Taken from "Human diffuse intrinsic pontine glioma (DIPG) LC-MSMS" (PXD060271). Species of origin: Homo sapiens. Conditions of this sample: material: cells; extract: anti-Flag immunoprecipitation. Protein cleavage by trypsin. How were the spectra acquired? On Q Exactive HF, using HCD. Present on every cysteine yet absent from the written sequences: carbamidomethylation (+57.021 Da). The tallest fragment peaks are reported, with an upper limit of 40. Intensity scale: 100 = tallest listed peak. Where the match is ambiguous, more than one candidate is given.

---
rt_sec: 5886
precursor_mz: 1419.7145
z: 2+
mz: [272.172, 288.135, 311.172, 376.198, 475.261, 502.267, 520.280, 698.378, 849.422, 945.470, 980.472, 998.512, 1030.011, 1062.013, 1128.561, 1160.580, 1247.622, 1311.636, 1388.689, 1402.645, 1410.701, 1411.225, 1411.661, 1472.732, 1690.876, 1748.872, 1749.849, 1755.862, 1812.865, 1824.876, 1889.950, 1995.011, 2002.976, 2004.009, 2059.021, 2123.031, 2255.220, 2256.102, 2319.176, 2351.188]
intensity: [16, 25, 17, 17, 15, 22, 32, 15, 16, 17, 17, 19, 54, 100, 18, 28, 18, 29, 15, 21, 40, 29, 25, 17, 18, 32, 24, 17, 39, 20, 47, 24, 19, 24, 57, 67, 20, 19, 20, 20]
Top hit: ASFITPVPGGVGPM(ox)TVAM(ox)LMQSTVESAK (0.85); else other (0.15)
Mods: oxidation on M14 and oxidation on M18; Chemical formula: C123H204N30O40S3; Intensity explained: 53%; Bond coverage: 8 of 27; From protein: C-1-tetrahydrofolate synthase, cytoplasmic (MTHFD1, P11586); Protein positions: 265-292; Measured neutral mass: 2837.414 Da; Order not fixed by the main ion series: A1-T5, P6-V7, P8-V11, P13-T15, A17-L19, Q21-K28
Peak labels: 288.135 is b3-18, 311.172 is int(VPGG), 502.267 is b5-18, 520.280 is b5, 698.378 is b7-18, 849.422 is y8, 980.472 is y9, 1062.013 is y21(2+), 1311.636 is y12, 1410.701 is y13, 1411.225 is precursor-17(2+), 1748.872 is y17-64, 1755.862 is y16, 1812.865 is y17, 2059.021 is y21-64, 2123.031 is y21, 2319.176 is y23